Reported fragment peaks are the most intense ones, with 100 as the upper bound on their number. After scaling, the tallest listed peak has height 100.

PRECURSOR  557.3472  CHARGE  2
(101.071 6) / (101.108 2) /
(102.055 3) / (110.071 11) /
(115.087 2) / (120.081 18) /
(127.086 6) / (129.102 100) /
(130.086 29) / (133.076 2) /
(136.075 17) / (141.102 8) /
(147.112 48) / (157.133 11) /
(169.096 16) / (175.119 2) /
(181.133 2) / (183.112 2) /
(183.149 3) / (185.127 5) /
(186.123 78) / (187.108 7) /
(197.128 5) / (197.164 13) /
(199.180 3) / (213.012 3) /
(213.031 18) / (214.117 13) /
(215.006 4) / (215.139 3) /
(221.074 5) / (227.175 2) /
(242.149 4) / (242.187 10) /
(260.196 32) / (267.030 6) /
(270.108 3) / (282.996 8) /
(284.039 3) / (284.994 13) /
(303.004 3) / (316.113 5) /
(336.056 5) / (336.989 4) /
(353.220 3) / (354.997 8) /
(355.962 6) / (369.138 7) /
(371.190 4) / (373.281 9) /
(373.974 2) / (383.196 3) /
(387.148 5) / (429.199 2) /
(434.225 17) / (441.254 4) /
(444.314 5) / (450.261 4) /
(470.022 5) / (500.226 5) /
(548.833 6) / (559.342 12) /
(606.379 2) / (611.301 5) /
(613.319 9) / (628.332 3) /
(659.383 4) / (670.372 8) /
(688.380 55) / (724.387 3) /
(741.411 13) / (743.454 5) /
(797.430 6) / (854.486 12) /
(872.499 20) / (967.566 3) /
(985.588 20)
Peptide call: AEDAILKILK, 99%
Modifications: none
Chemical formula: C51H92N12O15
Calculated monoisotopic mass: 1112.6805 Da
Error: -0.6 ppm
Backbone bonds with an ion: 7 of 9
Neutral mass: 1112.680 Da
Identified fragments: imm(K) (101.108), imm(E) (102.055), y1-H2O+ (129.102), y1-NH3+ (130.086), y1+ (147.112), y2-H2O+ (242.187), y2+ (260.196), b3+ (316.113), b4-H2O+ (369.138), y3+ (373.281), b4+ (387.148), EDAI internal (429.199), b5+ (500.226), prec-NH3++ (548.833), b6+ (613.319), b7-NH3+ (724.387), b7+ (741.411), b8+ (854.486), b9+ (967.566)

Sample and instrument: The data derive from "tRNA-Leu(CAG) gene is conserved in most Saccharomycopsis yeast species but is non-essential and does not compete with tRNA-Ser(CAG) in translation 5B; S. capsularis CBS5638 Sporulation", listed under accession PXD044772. Sample species: Saccharomycopsis capsularis. Recorded for this sample: strain: CBS5638; material: cells; treatment: sporulation; time: 24 days; medium: YM agar. Digestion protease: trypsin. The measurements were made on Q Exactive. Fragments with a clear isotope pattern were recalculated as singly charged ions.